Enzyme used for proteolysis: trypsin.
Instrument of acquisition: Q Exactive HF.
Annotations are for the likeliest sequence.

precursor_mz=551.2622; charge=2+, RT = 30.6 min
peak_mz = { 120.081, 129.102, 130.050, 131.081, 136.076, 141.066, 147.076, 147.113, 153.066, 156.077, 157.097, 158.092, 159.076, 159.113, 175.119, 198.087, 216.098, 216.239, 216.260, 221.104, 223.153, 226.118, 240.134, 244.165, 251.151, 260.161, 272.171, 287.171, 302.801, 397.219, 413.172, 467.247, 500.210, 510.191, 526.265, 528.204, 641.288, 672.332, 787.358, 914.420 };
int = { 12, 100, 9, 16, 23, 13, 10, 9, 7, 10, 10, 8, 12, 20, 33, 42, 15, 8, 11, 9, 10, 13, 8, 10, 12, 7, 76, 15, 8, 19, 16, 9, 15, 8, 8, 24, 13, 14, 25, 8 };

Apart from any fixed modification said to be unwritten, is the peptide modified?
No, none to report.

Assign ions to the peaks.
- y1-NH3, 130.050
- a2, 131.081
- b2-H2O, 141.066
- y1, 147.076
- b2, 159.076
- b3-H2O, 198.087
- b3, 216.098
- y2, 260.161
- y3, 397.219
- y6, 672.332
- y7, 787.358

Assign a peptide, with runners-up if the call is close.
- ASGVDSSTHIQ: firm, 99%

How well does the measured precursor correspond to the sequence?
m/z (calc) = 551.2622; error = 0.0 ppm.

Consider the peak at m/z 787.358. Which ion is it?
The ion observed at m/z 787.358 is y7. It represents the last 7 residues (DSSTHIQ), charge 1+.